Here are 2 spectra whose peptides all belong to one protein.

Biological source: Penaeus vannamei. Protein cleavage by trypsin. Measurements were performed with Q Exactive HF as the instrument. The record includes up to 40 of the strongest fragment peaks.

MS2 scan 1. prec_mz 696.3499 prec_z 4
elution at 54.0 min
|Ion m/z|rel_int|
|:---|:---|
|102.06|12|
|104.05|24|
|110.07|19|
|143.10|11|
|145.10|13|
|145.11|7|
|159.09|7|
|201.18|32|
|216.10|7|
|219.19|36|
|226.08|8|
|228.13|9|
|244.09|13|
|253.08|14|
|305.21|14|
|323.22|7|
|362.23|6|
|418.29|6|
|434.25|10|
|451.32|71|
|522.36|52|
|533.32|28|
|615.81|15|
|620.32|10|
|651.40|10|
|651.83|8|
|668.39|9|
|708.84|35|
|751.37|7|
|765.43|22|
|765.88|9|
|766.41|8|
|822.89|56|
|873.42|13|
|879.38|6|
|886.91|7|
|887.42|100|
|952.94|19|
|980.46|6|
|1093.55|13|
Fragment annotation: y1 +K[iTRAQ8plex] (451.32), y2 +A (522.36), y3 +E (651.40), y4 +N (765.43), b1 +[iTRAQ8plex]-E (434.25), b3 +GE (620.32), b4 +M (751.37), b6 +QT (980.46), b7 +L (1093.55), b8++ +H (615.81), b10++ +AD (708.84), b12++ +LD (822.89), b13++ +E (887.42), b14++ +M (952.94), int. NE-CO (216.10), int. NE-H2O (226.08), int. LN (228.13), int. NE (244.09), immonium E (102.06), immonium M (104.05), immonium H (110.07), whole tag (305.21)
Proposed peptides:
1. [iTRAQ8plex]-EGEMQTLHADLDEMLNEAK[iTRAQ8plex] (99%)

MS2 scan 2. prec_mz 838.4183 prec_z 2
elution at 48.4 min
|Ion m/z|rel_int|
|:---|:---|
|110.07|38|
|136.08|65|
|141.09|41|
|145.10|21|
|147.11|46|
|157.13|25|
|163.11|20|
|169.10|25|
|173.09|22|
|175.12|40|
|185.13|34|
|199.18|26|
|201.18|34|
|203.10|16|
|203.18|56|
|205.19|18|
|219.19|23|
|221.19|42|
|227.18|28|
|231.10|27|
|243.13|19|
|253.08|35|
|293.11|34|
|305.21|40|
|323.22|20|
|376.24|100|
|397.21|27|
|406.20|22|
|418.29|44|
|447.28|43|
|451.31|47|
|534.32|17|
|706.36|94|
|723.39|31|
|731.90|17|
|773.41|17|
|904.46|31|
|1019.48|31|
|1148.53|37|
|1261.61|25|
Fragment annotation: y1 +R (175.12), y6 (773.41), y7 +M (904.46), y8 +D (1019.48), y9 +E (1148.53), y10 +L (1261.61), b2 +IA (185.13), b4-H2O (397.21), a2 (157.13)
Proposed peptides:
1. IATELEDMQIEVER (99%)

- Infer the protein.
  Paramyosin (C7M84_008709, A0A3R7M4R5).

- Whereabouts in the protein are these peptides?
  IATELEDMQIEVER (10-23), EGEMQTLHADLDEMLNEAK (320-338).

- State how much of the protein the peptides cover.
  Sequence coverage: 33/535 residues, 6%.